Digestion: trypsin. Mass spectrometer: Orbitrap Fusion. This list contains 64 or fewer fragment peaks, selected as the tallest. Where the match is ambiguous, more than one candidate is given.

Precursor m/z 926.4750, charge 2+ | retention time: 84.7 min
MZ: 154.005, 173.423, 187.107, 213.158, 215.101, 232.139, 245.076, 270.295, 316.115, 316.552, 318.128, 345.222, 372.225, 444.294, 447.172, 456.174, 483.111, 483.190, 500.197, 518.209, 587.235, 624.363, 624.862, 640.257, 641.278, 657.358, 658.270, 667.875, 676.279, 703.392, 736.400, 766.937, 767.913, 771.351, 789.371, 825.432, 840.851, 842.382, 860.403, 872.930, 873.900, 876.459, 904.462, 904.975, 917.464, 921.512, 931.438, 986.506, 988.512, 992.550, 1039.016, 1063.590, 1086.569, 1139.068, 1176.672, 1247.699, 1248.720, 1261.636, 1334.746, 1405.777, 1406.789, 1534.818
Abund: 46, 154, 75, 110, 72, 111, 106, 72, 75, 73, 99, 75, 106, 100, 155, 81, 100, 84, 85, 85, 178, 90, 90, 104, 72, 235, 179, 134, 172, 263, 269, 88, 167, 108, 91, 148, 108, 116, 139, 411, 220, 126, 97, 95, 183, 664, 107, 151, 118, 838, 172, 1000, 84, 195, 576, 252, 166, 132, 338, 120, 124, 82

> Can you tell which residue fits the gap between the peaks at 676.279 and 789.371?
Taking the difference yields 113.092, in agreement with leucine or isoleucine (L/I), residue mass 113.084.

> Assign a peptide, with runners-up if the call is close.
TTDEASALAAGKYEVIGR
Confidence in the match: 0.99

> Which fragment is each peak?
1063.590 is y10, 992.550 is y9, 921.512 is y8, 1176.672 is y11, 1334.746 is y13, 736.400 is y6, 703.392 is y14²⁺, 1247.699 is y12, 917.464 is parent-H2O²⁺, 658.270 is b7-H2O, 587.235 is b6-H2O, 676.279 is b7, 767.913 is y15²⁺, 447.172 is b4, 825.432 is y16²⁺, 860.403 is b9, 667.875 is y13²⁺, 1406.789 is y14 13C, 1405.777 is y14, 842.382 is b9-H2O, 232.139 is y2, 213.158 is internal-VI, 771.351 is b8-H2O, 931.438 is b10, 245.076 is internal-DE, 444.294 is y4, 318.128 is b3, 789.371 is b8, 624.862 is y12²⁺ 13C, 624.363 is y12²⁺, 518.209 is b5, 500.197 is b5-H2O, 1534.818 is y15, 345.222 is y3, 316.115 is internal-DEA